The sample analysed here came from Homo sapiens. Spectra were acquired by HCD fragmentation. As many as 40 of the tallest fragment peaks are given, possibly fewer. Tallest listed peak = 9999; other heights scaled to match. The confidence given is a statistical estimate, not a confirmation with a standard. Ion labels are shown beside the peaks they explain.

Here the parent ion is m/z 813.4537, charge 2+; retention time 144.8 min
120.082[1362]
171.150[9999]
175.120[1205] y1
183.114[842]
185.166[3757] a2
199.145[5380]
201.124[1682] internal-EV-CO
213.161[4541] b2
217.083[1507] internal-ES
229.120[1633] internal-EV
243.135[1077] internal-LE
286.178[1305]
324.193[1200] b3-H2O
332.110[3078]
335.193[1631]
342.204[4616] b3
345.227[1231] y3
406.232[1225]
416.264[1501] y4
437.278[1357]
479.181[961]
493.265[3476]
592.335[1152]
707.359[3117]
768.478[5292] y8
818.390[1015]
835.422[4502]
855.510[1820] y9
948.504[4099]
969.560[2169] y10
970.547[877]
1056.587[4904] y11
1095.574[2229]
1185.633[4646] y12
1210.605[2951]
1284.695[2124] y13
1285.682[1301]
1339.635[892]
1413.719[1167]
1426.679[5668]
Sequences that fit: {"VLEVESNSPAALAGLR": "secure, 99%"}
PTMs: none
Calculated mass: 1624.8784 Da
Precursor mass error: +8.9 ppm
Source protein: Golgi reassembly-stacking protein 2 (GORASP2, Q9H8Y8)
Protein positions: 115-130
Organism: Homo sapiens
Stretches of unproven order: V1-L2, P9-L12, G14-L15